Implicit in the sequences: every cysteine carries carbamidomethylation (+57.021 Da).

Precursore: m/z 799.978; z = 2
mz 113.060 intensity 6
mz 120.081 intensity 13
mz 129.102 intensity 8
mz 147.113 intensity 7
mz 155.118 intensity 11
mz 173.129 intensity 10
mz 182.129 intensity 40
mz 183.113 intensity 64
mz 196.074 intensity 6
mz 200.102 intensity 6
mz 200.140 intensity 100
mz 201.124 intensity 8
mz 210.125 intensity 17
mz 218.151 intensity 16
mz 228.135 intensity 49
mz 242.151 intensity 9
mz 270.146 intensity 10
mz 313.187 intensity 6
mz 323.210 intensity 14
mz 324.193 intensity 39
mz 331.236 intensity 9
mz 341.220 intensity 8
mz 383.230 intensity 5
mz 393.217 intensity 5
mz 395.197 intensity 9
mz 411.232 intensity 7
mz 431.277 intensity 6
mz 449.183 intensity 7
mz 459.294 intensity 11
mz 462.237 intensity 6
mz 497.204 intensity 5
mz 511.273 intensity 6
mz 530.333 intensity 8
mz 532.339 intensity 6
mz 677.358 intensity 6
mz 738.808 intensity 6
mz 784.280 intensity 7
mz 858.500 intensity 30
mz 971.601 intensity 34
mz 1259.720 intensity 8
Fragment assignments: 147.113 (y1) | 218.151 (y2) | 331.236 (y3) | 459.294 (y5) | 530.333 (y6) | 858.500 (y10) | 971.601 (y11) | 228.135 (b2) | 341.220 (b3) | 129.102 (y1-H2O) | 201.124 (y2-NH3) | 210.125 (b2-H2O) | 323.210 (b3-H2O) | 324.193 (b3-NH3) | 200.140 (a2) | 200.102 (AGA internal) | 242.151 (GAL internal) | 313.187 (GALA internal)
Sequences that fit: {"QVLSSLLSGALAGALAK": 0.99}
PTMs: none | Neutral mass: 1597.941 Da

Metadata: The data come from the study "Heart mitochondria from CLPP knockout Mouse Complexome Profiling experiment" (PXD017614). The biological material was derived from Mus musculus. The protease here was trypsin. MS instrument: Q Exactive. Multiply charged fragments may be listed at their singly charged m/z, since the data were charge-deconvoluted.